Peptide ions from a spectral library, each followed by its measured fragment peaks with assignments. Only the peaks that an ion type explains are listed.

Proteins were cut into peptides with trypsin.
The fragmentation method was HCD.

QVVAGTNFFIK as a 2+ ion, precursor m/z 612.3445
120.081		56 [F immonium],
129.066		8 [int(AG)],
129.102		37 [y1-18],
130.086		21 [y1-17],
143.118		9 [int(VA-28)],
147.113		42 [y1],
171.113		6 [int(VA)],
200.139		100 [a2],
210.124		35 [b2-18],
211.107		10 [b2-17],
228.134		41 [b2],
260.197		21 [y2],
309.193		11 [b3-18],
310.175		25 [b3-17],
327.204		8 [b3],
407.265		14 [y3],
554.337		7 [y4],
603.341		25 [prec-18^2],
603.835		18 [prec-17^2],
652.346		11 [b7-18],
668.375		8 [y5],
769.427		10 [y6],
799.410		17 [b8-18],
808.433		6 [y7-18],
826.447		54 [y7],
879.476		6 [y8-18],
897.484		67 [y8],
946.483		20 [b9-18],
996.552		65 [y9]
Conf.: 0.99

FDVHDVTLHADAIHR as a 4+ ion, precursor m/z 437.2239
120.081		100 [F immonium],
156.593		2 [y2^2],
173.129		3 [int(VT-28)],
175.119		15 [y1],
187.108		12 [int(DV-28)],
201.124		4 [int(VT)],
215.103		2 [int(DV)],
235.108		6 [a2],
237.135		3 [int(VH)],
253.095		5 [int(HD)],
263.102		4 [b2],
312.178		10 [y2],
352.164		6 [int(DVH)],
410.215		18 [y7^2],
462.241		24 [y12^3],
467.188		3 [int(DVHD)],
495.259		4 [y13^3],
496.302		8 [y4],
517.286		5 [y9^2],
533.606		9 [y14^3],
566.817		3 [y10^2],
611.326		15 [y5],
614.265		3 [b5],
624.327		10 [y11^2],
625.799		4 [b11^2],
682.363		22 [y6],
692.858		5 [y12^2],
819.421		7 [y7]
Conf.: 0.99